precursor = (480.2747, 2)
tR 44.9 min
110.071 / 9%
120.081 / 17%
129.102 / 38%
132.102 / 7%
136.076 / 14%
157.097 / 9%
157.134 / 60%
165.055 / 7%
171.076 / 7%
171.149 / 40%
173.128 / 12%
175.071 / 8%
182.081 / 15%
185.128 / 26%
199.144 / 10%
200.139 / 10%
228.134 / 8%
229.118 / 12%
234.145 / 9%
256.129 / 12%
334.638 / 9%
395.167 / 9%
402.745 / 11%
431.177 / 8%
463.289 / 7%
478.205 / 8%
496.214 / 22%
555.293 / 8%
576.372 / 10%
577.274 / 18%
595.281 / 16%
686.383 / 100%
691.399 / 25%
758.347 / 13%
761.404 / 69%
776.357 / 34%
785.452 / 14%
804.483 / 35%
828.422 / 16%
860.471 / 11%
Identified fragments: y1-H2O = 129.102, a2 = 171.149, b2 = 199.144, y2-H2O = 200.139, y7 = 761.404, y8 = 860.471
Proposed peptide: VVSEVDIAK 90%
Formula: C42H74N10O15 | Calculated monoisotopic mass: 958.5335 Da | Intensity explained: 23% | Bonds covered: 2 of 8 | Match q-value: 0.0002 | Protein match: Interferon-induced GTP-binding protein Mx1 (MX1, P20591) | Position in protein: 2-10 | Taxon: Homo sapiens | Stretches of unproven order: S3-K9

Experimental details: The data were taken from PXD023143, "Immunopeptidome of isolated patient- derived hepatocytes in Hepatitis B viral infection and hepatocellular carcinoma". Source species: Homo sapiens. Conditions of this sample: extract: HLA-I bound peptides (immunoprecipitation). Which protease was used? None; the peptides were measured undigested. Spectra were acquired by HCD fragmentation; the instrument was Orbitrap Fusion Lumos.